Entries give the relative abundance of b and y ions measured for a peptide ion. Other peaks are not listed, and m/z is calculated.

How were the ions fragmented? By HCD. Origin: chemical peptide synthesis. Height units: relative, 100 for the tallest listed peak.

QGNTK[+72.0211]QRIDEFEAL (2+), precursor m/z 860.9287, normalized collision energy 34
peak_mz: 132.102 | int: 40 | ion: y1
peak_mz: 186.087 | int: 32 | ion: b2
peak_mz: 203.139 | int: 45 | ion: y2
peak_mz: 300.130 | int: 16 | ion: b3
peak_mz: 401.178 | int: 21 | ion: b4
peak_mz: 557.286 | int: 13 | ion: b9(2+)
peak_mz: 621.807 | int: 14 | ion: b10(2+)
peak_mz: 695.341 | int: 9 | ion: b11(2+)
peak_mz: 729.353 | int: 9 | ion: b6
peak_mz: 795.381 | int: 25 | ion: b13(2+)
peak_mz: 885.454 | int: 19 | ion: b7
peak_mz: 992.505 | int: 16 | ion: y8
peak_mz: 998.538 | int: 15 | ion: b8
peak_mz: 1113.565 | int: 100 | ion: b9
peak_mz: 1120.563 | int: 30 | ion: y9
peak_mz: 1242.607 | int: 45 | ion: b10
peak_mz: 1320.679 | int: 17 | ion: y10
peak_mz: 1389.676 | int: 19 | ion: b11
peak_mz: 1421.727 | int: 18 | ion: y11
peak_mz: 1518.718 | int: 23 | ion: b12
peak_mz: 1535.770 | int: 10 | ion: y12

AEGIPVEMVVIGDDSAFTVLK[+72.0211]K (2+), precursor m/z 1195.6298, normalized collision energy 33
peak_mz: 147.113 | int: 15 | ion: y1
peak_mz: 201.087 | int: 18 | ion: b2
peak_mz: 258.108 | int: 26 | ion: b3
peak_mz: 371.193 | int: 19 | ion: b4
peak_mz: 567.314 | int: 100 | ion: b6
peak_mz: 696.356 | int: 78 | ion: b7
peak_mz: 1195.620 | int: 27 | ion: y10
peak_mz: 1195.639 | int: 27 | ion: b12

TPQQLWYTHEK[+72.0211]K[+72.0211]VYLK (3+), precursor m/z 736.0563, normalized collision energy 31
peak_mz: 147.113 | int: 100 | ion: y1
peak_mz: 199.108 | int: 47 | ion: b2
peak_mz: 260.197 | int: 46 | ion: y2
peak_mz: 327.166 | int: 6 | ion: b3
peak_mz: 423.260 | int: 31 | ion: y3
peak_mz: 455.225 | int: 29 | ion: b4
peak_mz: 522.329 | int: 11 | ion: y4
peak_mz: 568.309 | int: 19 | ion: b5
peak_mz: 578.283 | int: 1 | ion: b9(2+)
peak_mz: 594.835 | int: 43 | ion: y8(2+)
peak_mz: 642.804 | int: 4 | ion: b10(2+)
peak_mz: 645.359 | int: 37 | ion: y9(2+)
peak_mz: 722.445 | int: 18 | ion: y5
peak_mz: 726.890 | int: 49 | ion: y10(2+)
peak_mz: 742.862 | int: 8 | ion: b11(2+)
peak_mz: 754.388 | int: 4 | ion: b6
peak_mz: 819.930 | int: 80 | ion: y11(2+)
peak_mz: 842.920 | int: 34 | ion: b12(2+)
peak_mz: 876.472 | int: 57 | ion: y12(2+)
peak_mz: 892.454 | int: 21 | ion: b13(2+)
peak_mz: 917.452 | int: 13 | ion: b7
peak_mz: 922.561 | int: 14 | ion: y6
peak_mz: 940.501 | int: 30 | ion: y13(2+)
peak_mz: 1004.531 | int: 29 | ion: y14(2+)
peak_mz: 1030.528 | int: 22 | ion: b15(2+)
peak_mz: 1051.603 | int: 33 | ion: y7
peak_mz: 1053.057 | int: 4 | ion: y15(2+)
peak_mz: 1155.558 | int: 1 | ion: b9
peak_mz: 1188.662 | int: 13 | ion: y8
peak_mz: 1289.710 | int: 11 | ion: y9
peak_mz: 1452.773 | int: 9 | ion: y10
peak_mz: 1484.717 | int: 1 | ion: b11

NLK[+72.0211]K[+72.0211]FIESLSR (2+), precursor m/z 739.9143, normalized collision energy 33
peak_mz: 175.119 | int: 15 | ion: y1
peak_mz: 228.134 | int: 14 | ion: b2
peak_mz: 262.151 | int: 8 | ion: y2
peak_mz: 375.235 | int: 4 | ion: y3
peak_mz: 428.250 | int: 45 | ion: b3
peak_mz: 462.267 | int: 23 | ion: y4
peak_mz: 591.310 | int: 30 | ion: y5
peak_mz: 626.351 | int: 9 | ion: y9(2+)
peak_mz: 628.366 | int: 5 | ion: b4
peak_mz: 704.394 | int: 33 | ion: y6
peak_mz: 775.435 | int: 2 | ion: b5
peak_mz: 851.462 | int: 88 | ion: y7
peak_mz: 1051.578 | int: 100 | ion: y8
peak_mz: 1251.694 | int: 49 | ion: y9

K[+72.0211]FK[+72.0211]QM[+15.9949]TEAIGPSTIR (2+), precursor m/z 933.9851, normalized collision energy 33
peak_mz: 175.119 | int: 22 | ion: y1
peak_mz: 288.203 | int: 6 | ion: y2
peak_mz: 348.192 | int: 26 | ion: b2
peak_mz: 372.224 | int: 2 | ion: y7(2+)
peak_mz: 389.251 | int: 3 | ion: y3
peak_mz: 527.250 | int: 3 | ion: b7(2+)
peak_mz: 548.308 | int: 46 | ion: b3
peak_mz: 573.336 | int: 22 | ion: y5
peak_mz: 630.357 | int: 100 | ion: y6
peak_mz: 676.366 | int: 6 | ion: b4
peak_mz: 743.441 | int: 31 | ion: y7
peak_mz: 760.393 | int: 3 | ion: y13(2+)
peak_mz: 814.478 | int: 35 | ion: y8
peak_mz: 823.402 | int: 4 | ion: b5
peak_mz: 943.521 | int: 22 | ion: y9
peak_mz: 1044.568 | int: 40 | ion: y10
peak_mz: 1191.604 | int: 23 | ion: y11
peak_mz: 1237.613 | int: 6 | ion: b9
peak_mz: 1319.662 | int: 16 | ion: y12
peak_mz: 1519.778 | int: 9 | ion: y13

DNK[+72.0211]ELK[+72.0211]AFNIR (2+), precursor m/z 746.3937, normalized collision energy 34
peak_mz: 175.119 | int: 61 | ion: y1
peak_mz: 230.077 | int: 13 | ion: b2
peak_mz: 288.203 | int: 52 | ion: y2
peak_mz: 402.246 | int: 28 | ion: y3
peak_mz: 430.193 | int: 62 | ion: b3
peak_mz: 467.279 | int: 4 | ion: y7(2+)
peak_mz: 549.314 | int: 40 | ion: y4
peak_mz: 559.236 | int: 15 | ion: b4
peak_mz: 620.352 | int: 92 | ion: y5
peak_mz: 820.468 | int: 93 | ion: y6
peak_mz: 933.552 | int: 95 | ion: y7
peak_mz: 1062.594 | int: 100 | ion: y8
peak_mz: 1262.710 | int: 13 | ion: y9

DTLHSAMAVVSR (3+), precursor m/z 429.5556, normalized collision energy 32
peak_mz: 175.119 | int: 30 | ion: y1
peak_mz: 181.113 | int: 6 | ion: y3(2+)
peak_mz: 217.082 | int: 2 | ion: b2
peak_mz: 230.648 | int: 15 | ion: y4(2+)
peak_mz: 262.151 | int: 41 | ion: y2
peak_mz: 313.151 | int: 1 | ion: b6(2+)
peak_mz: 330.166 | int: 2 | ion: b3
peak_mz: 361.219 | int: 100 | ion: y3
peak_mz: 414.189 | int: 1 | ion: b8(2+)
peak_mz: 460.288 | int: 59 | ion: y4
peak_mz: 467.225 | int: 9 | ion: b4
peak_mz: 479.250 | int: 9 | ion: y9(2+)
peak_mz: 531.325 | int: 39 | ion: y5
peak_mz: 535.792 | int: 5 | ion: y10(2+)
peak_mz: 554.257 | int: 7 | ion: b5
peak_mz: 625.294 | int: 32 | ion: b6
peak_mz: 662.365 | int: 4 | ion: y6
peak_mz: 756.334 | int: 25 | ion: b7
peak_mz: 820.435 | int: 5 | ion: y8
peak_mz: 827.372 | int: 33 | ion: b8
peak_mz: 926.440 | int: 5 | ion: b9
peak_mz: 957.493 | int: 1 | ion: y9

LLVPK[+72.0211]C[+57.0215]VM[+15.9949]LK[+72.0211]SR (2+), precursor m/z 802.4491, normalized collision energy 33
peak_mz: 175.119 | int: 10 | ion: y1
peak_mz: 227.175 | int: 100 | ion: b2
peak_mz: 262.151 | int: 6 | ion: y2
peak_mz: 326.244 | int: 5 | ion: b3
peak_mz: 423.297 | int: 2 | ion: b4
peak_mz: 462.267 | int: 7 | ion: y3
peak_mz: 575.351 | int: 8 | ion: y4
peak_mz: 722.387 | int: 8 | ion: y5
peak_mz: 821.455 | int: 9 | ion: y6

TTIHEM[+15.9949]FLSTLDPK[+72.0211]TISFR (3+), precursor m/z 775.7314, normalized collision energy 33
peak_mz: 175.119 | int: 10 | ion: y1
peak_mz: 203.103 | int: 1 | ion: b2
peak_mz: 322.187 | int: 3 | ion: y2
peak_mz: 365.165 | int: 2 | ion: b6(2+)
peak_mz: 409.219 | int: 12 | ion: y3
peak_mz: 438.700 | int: 5 | ion: b7(2+)
peak_mz: 453.246 | int: 6 | ion: b4
peak_mz: 460.764 | int: 46 | ion: y7(2+)
peak_mz: 495.242 | int: 3 | ion: b8(2+)
peak_mz: 518.277 | int: 3 | ion: y8(2+)
peak_mz: 522.303 | int: 8 | ion: y4
peak_mz: 538.758 | int: 1 | ion: b9(2+)
peak_mz: 582.288 | int: 10 | ion: b5
peak_mz: 623.351 | int: 27 | ion: y5
peak_mz: 729.324 | int: 13 | ion: b6
peak_mz: 823.467 | int: 12 | ion: y6
peak_mz: 876.392 | int: 26 | ion: b7
peak_mz: 920.520 | int: 100 | ion: y7
peak_mz: 989.476 | int: 20 | ion: b8
peak_mz: 1035.547 | int: 27 | ion: y8
peak_mz: 1076.508 | int: 4 | ion: b9
peak_mz: 1148.631 | int: 4 | ion: y9
peak_mz: 1177.556 | int: 2 | ion: b10
peak_mz: 1249.679 | int: 3 | ion: y10
peak_mz: 1336.711 | int: 5 | ion: y11
peak_mz: 1405.667 | int: 5 | ion: b12

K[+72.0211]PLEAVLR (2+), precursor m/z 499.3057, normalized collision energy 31
peak_mz: 175.119 | int: 16 | ion: y1
peak_mz: 288.203 | int: 5 | ion: y2
peak_mz: 294.179 | int: 4 | ion: y5(2+)
peak_mz: 298.176 | int: 17 | ion: b2
peak_mz: 350.721 | int: 1 | ion: y6(2+)
peak_mz: 355.708 | int: 1 | ion: b6(2+)
peak_mz: 387.271 | int: 5 | ion: y3
peak_mz: 399.248 | int: 63 | ion: y7(2+)
peak_mz: 411.260 | int: 20 | ion: b3
peak_mz: 458.309 | int: 23 | ion: y4
peak_mz: 540.303 | int: 6 | ion: b4
peak_mz: 587.351 | int: 41 | ion: y5
peak_mz: 611.340 | int: 2 | ion: b5
peak_mz: 700.435 | int: 58 | ion: y6
peak_mz: 710.408 | int: 2 | ion: b6
peak_mz: 797.488 | int: 100 | ion: y7
peak_mz: 823.492 | int: 1 | ion: b7

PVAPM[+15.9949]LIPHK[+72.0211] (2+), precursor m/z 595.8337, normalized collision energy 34
peak_mz: 110.071 | int: 7 | ion: imm. H
peak_mz: 197.128 | int: 12 | ion: b2
peak_mz: 268.166 | int: 2 | ion: b3
peak_mz: 356.193 | int: 10 | ion: y2
peak_mz: 365.218 | int: 2 | ion: b4
peak_mz: 453.246 | int: 1 | ion: y3
peak_mz: 625.338 | int: 1 | ion: b6
peak_mz: 738.422 | int: 7 | ion: b7
peak_mz: 835.475 | int: 100 | ion: b8

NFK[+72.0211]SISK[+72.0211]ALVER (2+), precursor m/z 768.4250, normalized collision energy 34
peak_mz: 175.119 | int: 18 | ion: y1
peak_mz: 262.119 | int: 7 | ion: b2
peak_mz: 304.162 | int: 8 | ion: y2
peak_mz: 403.230 | int: 10 | ion: y3
peak_mz: 462.235 | int: 31 | ion: b3
peak_mz: 516.314 | int: 8 | ion: y4
peak_mz: 549.267 | int: 4 | ion: b4
peak_mz: 587.351 | int: 16 | ion: y5
peak_mz: 637.869 | int: 1 | ion: y10(2+)
peak_mz: 787.467 | int: 14 | ion: y6
peak_mz: 874.499 | int: 55 | ion: y7
peak_mz: 987.583 | int: 31 | ion: y8
peak_mz: 1074.615 | int: 100 | ion: y9
peak_mz: 1274.731 | int: 36 | ion: y10

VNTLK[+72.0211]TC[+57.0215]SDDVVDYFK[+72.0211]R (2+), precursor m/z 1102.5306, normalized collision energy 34
peak_mz: 175.119 | int: 100 | ion: y1
peak_mz: 214.119 | int: 57 | ion: b2
peak_mz: 315.166 | int: 94 | ion: b3
peak_mz: 375.235 | int: 17 | ion: y2
peak_mz: 522.303 | int: 26 | ion: y3
peak_mz: 685.367 | int: 96 | ion: y4
peak_mz: 800.394 | int: 42 | ion: y5
peak_mz: 899.462 | int: 38 | ion: y6
peak_mz: 998.531 | int: 50 | ion: y7
peak_mz: 1113.557 | int: 47 | ion: y8
peak_mz: 1228.584 | int: 22 | ion: y9
peak_mz: 1315.616 | int: 44 | ion: y10

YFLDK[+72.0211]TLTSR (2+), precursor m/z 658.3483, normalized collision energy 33
peak_mz: 175.119 | int: 13 | ion: y1
peak_mz: 262.151 | int: 12 | ion: y2
peak_mz: 311.139 | int: 30 | ion: b2
peak_mz: 363.199 | int: 11 | ion: y3
peak_mz: 424.223 | int: 2 | ion: b3
peak_mz: 446.740 | int: 3 | ion: y7(2+)
peak_mz: 476.283 | int: 14 | ion: y4
peak_mz: 503.282 | int: 2 | ion: y8(2+)
peak_mz: 539.250 | int: 2 | ion: b4
peak_mz: 571.292 | int: 1 | ion: b9(2+)
peak_mz: 576.817 | int: 1 | ion: y9(2+)
peak_mz: 577.330 | int: 31 | ion: y5
peak_mz: 739.366 | int: 1 | ion: b5
peak_mz: 777.446 | int: 39 | ion: y6
peak_mz: 892.473 | int: 81 | ion: y7
peak_mz: 1005.557 | int: 100 | ion: y8
peak_mz: 1152.626 | int: 16 | ion: y9